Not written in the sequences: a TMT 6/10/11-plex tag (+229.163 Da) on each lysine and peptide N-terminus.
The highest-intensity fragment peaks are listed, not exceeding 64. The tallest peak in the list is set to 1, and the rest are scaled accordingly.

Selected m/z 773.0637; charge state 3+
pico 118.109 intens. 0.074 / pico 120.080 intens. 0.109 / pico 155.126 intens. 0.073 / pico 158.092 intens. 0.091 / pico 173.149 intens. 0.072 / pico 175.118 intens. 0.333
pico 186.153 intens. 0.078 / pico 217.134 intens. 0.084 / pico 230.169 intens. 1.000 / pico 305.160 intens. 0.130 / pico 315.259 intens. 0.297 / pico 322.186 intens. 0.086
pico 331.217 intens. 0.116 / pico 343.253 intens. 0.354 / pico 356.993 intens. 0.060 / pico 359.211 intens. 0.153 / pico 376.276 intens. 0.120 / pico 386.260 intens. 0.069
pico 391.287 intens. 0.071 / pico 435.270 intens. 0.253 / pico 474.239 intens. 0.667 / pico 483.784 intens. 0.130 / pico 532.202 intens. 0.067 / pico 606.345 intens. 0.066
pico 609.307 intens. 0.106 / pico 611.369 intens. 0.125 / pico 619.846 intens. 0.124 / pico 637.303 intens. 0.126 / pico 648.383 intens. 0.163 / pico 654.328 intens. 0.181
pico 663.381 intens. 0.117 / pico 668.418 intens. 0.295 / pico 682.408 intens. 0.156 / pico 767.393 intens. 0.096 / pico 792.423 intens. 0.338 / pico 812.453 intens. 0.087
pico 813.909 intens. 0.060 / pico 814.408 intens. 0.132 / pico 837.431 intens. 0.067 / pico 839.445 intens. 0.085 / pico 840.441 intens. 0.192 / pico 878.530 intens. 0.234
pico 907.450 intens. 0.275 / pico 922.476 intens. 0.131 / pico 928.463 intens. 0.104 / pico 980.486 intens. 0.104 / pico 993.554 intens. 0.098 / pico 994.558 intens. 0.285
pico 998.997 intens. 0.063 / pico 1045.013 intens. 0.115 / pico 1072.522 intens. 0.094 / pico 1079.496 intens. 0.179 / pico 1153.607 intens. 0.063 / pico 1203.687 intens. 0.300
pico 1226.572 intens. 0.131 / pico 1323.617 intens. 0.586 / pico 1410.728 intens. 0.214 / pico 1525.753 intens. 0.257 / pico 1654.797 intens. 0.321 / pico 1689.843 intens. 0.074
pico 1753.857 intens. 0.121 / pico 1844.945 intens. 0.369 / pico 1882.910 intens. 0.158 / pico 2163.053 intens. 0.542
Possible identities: {"EDYKPFGDDEVELFR": "almost certain"}
Modifications: only the fixed ones
Precursor mass error: +0.6 ppm
Share of listed intensity explained: 56%
Bonds covered: 13 of 14
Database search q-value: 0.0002
Precursor neutral mass: 2316.169 Da
Order not shown by the fragments: G7-D8
Annotation:
- immonium F, 120.080
- y1-17, 158.092
- y1, 175.118
- whole tag, 230.169
- y2-17, 305.160
- y2, 322.186
- a1, 331.217
- b1, 359.211
- y3, 435.270
- b2, 474.239
- internal-PFGDD, 532.202
- a3, 609.307
- b6^2+, 619.846
- b3, 637.303
- y5, 663.381
- precursor-17^3+, 767.393
- y6, 792.423
- y7, 907.450
- y13^2+, 922.476
- b4, 994.558
- y9, 1079.496
- y10, 1226.572
- y11, 1323.617
- b8, 1410.728
- b9, 1525.753
- b10, 1654.797
- b11, 1753.857
- b12, 1882.910

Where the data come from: The material is from Canis lupus familiaris. The sample: strain: MDCK-II. The proteins had been digested by trypsin. The measurements were made on Orbitrap Fusion Lumos.